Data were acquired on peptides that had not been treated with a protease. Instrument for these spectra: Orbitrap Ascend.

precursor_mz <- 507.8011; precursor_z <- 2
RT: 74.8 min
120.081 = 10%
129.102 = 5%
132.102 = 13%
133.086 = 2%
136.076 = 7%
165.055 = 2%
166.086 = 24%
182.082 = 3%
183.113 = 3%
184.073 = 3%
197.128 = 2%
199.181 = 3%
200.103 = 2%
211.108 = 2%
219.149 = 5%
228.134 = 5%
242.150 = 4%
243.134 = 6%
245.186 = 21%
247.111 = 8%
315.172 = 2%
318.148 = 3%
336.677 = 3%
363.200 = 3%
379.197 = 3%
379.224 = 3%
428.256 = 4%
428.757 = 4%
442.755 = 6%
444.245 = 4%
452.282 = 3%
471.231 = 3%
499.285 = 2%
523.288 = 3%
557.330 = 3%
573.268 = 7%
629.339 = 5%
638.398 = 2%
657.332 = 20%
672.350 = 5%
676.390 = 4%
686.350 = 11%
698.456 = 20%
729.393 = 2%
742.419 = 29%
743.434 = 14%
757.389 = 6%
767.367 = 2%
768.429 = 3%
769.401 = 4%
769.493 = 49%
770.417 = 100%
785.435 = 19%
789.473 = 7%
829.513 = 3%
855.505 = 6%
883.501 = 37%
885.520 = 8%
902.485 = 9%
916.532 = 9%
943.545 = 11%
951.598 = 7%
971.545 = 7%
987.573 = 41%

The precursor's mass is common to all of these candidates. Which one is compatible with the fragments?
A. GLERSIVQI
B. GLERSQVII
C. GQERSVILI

Candidate C: GQERSVILI.

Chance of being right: 90%
Competing matches: NASRDIIIL (confidence 5%)
Peak annotations for the first candidate: {"770.417": "b7", "883.501": "b8", "742.419": "a7", "245.186": "y2", "657.332": "b6", "132.102": "y1", "855.505": "a8", "629.339": "a6", "829.513": "y7", "471.231": "b4", "499.285": "precursor-NH3++"}
Likely co-fragmented peptide: VM[Oxidation]APRTVLL/2 at m/z 508.30, with b2 247.111, b3 318.148, b6 672.350, y6 698.456, y7 769.493, y8 916.532